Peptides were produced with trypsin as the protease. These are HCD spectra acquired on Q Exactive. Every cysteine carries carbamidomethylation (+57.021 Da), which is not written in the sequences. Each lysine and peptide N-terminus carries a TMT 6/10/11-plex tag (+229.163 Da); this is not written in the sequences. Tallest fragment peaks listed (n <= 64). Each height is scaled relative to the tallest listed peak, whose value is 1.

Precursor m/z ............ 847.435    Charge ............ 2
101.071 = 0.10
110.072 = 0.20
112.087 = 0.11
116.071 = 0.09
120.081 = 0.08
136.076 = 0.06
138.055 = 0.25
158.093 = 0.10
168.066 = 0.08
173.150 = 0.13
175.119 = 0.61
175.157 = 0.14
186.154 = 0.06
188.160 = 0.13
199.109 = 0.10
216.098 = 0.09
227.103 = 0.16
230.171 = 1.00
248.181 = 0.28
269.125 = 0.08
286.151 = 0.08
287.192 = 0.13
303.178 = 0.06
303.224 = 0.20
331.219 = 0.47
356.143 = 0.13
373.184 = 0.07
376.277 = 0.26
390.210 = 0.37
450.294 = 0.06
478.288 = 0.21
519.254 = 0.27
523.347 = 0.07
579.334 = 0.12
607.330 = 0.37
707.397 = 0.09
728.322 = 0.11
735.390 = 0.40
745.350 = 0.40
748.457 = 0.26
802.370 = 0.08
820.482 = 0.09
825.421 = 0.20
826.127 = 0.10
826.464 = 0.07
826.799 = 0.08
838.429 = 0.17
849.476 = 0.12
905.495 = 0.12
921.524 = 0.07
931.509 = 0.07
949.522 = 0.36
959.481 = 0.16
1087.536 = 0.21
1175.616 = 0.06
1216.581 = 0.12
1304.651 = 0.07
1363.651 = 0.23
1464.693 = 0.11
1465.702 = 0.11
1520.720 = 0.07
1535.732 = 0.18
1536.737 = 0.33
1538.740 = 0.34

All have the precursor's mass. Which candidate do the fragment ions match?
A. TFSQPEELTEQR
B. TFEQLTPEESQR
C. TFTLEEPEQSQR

Option: B; peptide: TFEQLTPEESQR. In terms of matched b and y ions, the counts are 6 for A, 16 for B and 9 for C.

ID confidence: 99%
Assignments: y1 at 175.119, y2 at 303.178, y3 at 390.210, y4 at 519.254, y6 at 745.350, y8 at 959.481, y9 at 1087.536, y10 at 1216.581, y11 at 1363.651, b1 at 331.219, b2 at 478.288, b3 at 607.330, b4 at 735.390, b6 at 949.522, b8 at 1175.616, b9 at 1304.651, y1-NH3 at 158.093, y2-NH3 at 286.151, y6-NH3 at 728.322, b6-H2O at 931.509, a1 at 303.224, a2 at 450.294, a3 at 579.334, a4 at 707.397, a6 at 921.524, precursor-H2O++ at 838.429, internal TP at 199.109, internal SQ at 216.098, internal PE at 227.103, internal PEE at 356.143, imm. Q at 101.071, imm. R-NH3 at 112.087, imm. F at 120.081, whole tag at 230.171